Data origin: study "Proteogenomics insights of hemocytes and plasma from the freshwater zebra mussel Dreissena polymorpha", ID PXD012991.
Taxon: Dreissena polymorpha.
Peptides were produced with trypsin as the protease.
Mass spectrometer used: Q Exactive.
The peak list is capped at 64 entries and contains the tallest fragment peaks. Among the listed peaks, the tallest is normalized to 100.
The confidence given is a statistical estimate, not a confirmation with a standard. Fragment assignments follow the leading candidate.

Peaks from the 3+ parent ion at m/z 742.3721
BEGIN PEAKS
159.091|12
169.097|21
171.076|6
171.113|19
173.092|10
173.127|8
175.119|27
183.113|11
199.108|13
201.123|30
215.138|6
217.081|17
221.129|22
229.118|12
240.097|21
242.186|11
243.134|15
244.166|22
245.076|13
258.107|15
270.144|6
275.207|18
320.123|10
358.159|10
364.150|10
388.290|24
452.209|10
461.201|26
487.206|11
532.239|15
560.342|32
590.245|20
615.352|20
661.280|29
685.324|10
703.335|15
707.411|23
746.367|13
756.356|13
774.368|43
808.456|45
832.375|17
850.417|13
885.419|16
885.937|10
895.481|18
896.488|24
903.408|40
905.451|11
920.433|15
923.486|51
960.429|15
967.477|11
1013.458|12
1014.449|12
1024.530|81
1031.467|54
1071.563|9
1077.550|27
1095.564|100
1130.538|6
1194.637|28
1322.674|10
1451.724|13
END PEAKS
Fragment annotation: 169.097 -> b2+; 171.113 -> internal VA; 173.092 -> internal AT; 199.108 -> internal PT; 201.123 -> internal DL-CO; 215.138 -> internal EL-CO; 217.081 -> internal TD; 229.118 -> internal DL; 240.097 -> internal EQ-H2O; 242.186 -> internal LK; 243.134 -> internal EL; 245.076 -> internal DE; 258.107 -> internal EQ; 270.144 -> b3+; 275.207 -> y2+; 320.123 -> internal FGD; 358.159 -> internal DEL; 364.150 -> internal TFD; 388.290 -> y3+; 461.201 -> internal PTFD; 487.206 -> internal DELE; 532.239 -> b5+; 560.342 -> y5+; 590.245 -> internal PTFDE; 661.280 -> b6+; 707.411 -> y6+; 746.367 -> a7+; 756.356 -> b7-H2O+; 774.368 -> b7+; 808.456 -> y7+; 903.408 -> b8+; 923.486 -> y8+; 1013.458 -> b9-H2O+; 1014.449 -> b9-NH3+; 1024.530 -> y9+; 1031.467 -> b9+; 1095.564 -> y10+; 1130.538 -> b10+; 1194.637 -> y11+; 1322.674 -> y12+; 1451.724 -> y13+
Leading candidate: APTFDELEQVATDTFGDLKK
Reliability: 80%
Competing matches: PATFDELEQVATDTFGDLKK (prob. 20%)